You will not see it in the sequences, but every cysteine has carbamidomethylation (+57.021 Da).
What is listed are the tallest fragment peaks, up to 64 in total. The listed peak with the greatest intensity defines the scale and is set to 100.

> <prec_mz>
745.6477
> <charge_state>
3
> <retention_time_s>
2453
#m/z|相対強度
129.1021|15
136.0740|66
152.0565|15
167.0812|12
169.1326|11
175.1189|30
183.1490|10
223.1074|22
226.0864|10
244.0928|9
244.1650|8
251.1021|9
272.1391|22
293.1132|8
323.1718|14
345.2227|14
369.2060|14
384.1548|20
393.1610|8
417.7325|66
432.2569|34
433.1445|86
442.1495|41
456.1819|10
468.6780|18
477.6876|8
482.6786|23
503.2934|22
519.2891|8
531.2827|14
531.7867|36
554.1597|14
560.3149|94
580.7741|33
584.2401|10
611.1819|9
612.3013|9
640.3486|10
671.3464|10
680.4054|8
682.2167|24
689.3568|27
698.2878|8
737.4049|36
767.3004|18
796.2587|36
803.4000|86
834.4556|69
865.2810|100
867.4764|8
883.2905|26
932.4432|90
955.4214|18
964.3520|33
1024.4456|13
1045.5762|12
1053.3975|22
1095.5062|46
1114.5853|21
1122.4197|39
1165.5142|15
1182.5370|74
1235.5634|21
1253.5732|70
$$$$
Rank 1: RDS[+79.9663]DGANSVASYENEGASGIR
Probability: 99%
Mods: phosphorylation on S3 | Theoretical neutral mass: 2233.9237 Da | Mass error: -1.1 ppm | Matched intensity: 70% | Bond coverage: 16 of 20 | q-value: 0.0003 | Source protein: Linker for activation of T-cells family member 1 (LAT, O43561) | Protein's organism: Homo sapiens
Peak annotations: y1+ +R 175.1189 | y3+ +GI 345.2227 | y4+ +S 432.2569 | y5+ +A 503.2934 | y6+ +G 560.3149 | y7+ +E 689.3568 | y8+ +N 803.4000 | y9+ +E 932.4432 | y10+ +Y 1095.5062 | y11+ +S 1182.5370 | y12+ +A 1253.5732 | b4+ 554.1597 | b5+ +G 611.1819 | b6+ +A 682.2167 | b7+ +N 796.2587 | b8+ +S 883.2905 | b8++ 442.1495 | b10+ +VA 1053.3975 | y7-H2O+ 671.3464 | y11-NH3+ 1165.5142 | y12-H2O+ 1235.5634 | b4-H3PO4+ 456.1819 | b6-H3PO4+ 584.2401 | b7-H3PO4+ 698.2878 | b8-H2O+ 865.2810 | b8-H3PO4++ 393.1610 | b8-H2O++ 433.1445 | b9-H2O+ 964.3520 | b9-H2O++ 482.6786 | b10-H3PO4+ 955.4214 | b11-H2O+ 1122.4197 | int(SY-CO) 223.1074 | int(EN) 244.0928 | int(SY) 251.1021 | int(YE) 293.1132 | immonium Y 136.0740

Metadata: Taxonomy: Homo sapiens. The sample: material: cancer cell line. The sample was digested using trypsin. The instrument in this experiment was Q Exactive Plus.